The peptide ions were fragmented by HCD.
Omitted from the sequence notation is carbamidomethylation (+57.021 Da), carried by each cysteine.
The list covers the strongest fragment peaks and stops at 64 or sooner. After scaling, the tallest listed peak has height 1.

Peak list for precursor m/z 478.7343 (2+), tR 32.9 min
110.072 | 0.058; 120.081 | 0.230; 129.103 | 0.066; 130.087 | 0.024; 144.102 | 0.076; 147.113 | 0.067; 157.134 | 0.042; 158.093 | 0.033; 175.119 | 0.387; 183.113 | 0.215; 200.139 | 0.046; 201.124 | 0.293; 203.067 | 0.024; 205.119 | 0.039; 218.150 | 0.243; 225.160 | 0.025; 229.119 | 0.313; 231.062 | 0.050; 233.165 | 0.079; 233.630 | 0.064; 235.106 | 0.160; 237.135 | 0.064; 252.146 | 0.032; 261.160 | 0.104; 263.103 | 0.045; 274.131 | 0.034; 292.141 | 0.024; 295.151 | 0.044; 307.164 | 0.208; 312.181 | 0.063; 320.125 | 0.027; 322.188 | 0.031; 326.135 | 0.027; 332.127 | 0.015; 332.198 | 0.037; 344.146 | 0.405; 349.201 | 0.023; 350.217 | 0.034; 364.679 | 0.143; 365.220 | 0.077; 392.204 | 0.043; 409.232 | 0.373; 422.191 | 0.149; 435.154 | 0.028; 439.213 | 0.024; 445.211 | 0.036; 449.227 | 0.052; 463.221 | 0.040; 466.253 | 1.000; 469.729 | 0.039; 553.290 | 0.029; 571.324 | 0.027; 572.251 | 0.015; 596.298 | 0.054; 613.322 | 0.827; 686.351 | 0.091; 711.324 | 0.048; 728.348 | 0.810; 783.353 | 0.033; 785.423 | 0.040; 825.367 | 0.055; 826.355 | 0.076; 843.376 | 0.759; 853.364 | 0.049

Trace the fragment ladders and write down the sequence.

Taking the precursor at m/z 478.7343 with its charge of 2+, we get a neutral mass of 955.454 Da.

From the C-terminus, the y series, with water plus one proton (19.018) as its origin:
y1 175.119: +156.101 = R
y2 312.181: +137.062 = H
y3 409.232: +97.051 = P
y4 466.253: +57.021 = G
y5 613.322: +147.069 = F
y6 728.348: +115.026 = D
y7 843.376: +115.028 = D
Beyond the last y ion, up to the whole peptide (MH+): 113.09 = L/I

b ladder as read from the N-terminus, with a proton (1.007) as the base:
b2 229.119: +228.112 = tentatively D + L/I, or E + V, or M + P, order unknown
b3 344.146: +115.027 = D

The match is the peptide LDDFGPHR. Its calculated mass is 955.451 Da. The ladders do not distinguish L from I.

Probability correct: 99%
Fragment assignments:
  466.253 y4
  613.322 y5
  728.348 y6
  843.376 y7
  344.146 b3
  175.119 y1
  409.232 y3
  229.119 b2
  201.124 a2
  120.081 imm. F
  307.164 y5^2+
  235.106 int(DF-CO)
  422.191 y7^2+
  364.679 y6^2+
  826.355 y7-NH3
  233.630 y4^2+
  312.181 y2
  110.072 imm. H
  825.367 y7-H2O
  596.298 y5-NH3
  449.227 y4-NH3
  231.062 int(DD)
  711.324 y6-NH3
  263.103 int(DF)
  295.151 y2-NH3
  392.204 y3-NH3
  469.729 parent-H2O^2+
  158.093 y1-NH3
  435.154 int(DDFG)
  320.125 int(DFG)
  326.135 b3-H2O
  292.141 int(GPH)
  439.213 int(FGPH)
  203.067 int(DD-CO)